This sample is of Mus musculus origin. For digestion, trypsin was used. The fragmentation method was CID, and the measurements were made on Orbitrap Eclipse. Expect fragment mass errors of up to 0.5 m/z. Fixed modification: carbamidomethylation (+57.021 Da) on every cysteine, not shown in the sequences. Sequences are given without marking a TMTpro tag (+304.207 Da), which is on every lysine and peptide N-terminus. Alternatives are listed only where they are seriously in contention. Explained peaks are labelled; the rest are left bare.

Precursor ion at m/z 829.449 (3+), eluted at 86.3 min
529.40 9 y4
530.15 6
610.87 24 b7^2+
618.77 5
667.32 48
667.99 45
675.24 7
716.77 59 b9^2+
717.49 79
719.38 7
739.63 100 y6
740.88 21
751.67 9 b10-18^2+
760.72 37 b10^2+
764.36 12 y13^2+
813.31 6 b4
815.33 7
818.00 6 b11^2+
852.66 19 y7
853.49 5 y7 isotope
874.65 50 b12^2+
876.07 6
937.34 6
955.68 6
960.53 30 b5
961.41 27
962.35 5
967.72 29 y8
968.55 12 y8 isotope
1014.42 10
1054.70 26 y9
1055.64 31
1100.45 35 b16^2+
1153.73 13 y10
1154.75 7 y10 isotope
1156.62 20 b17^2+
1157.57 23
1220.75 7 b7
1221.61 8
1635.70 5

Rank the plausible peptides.
  FDDMFPYLVSDIPIQLLR (0.99)

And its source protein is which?
Cytochrome P450 7B1 (Cyp7b1, Q60991), residues 217 to 234.

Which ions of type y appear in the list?
y4, y6, y7, y8, y9, y10 and y13.

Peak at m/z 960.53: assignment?
The signal at m/z 960.53 corresponds to b5, namely the first 5 residues (FDDMF), charge 1+.

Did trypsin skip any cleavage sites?
No.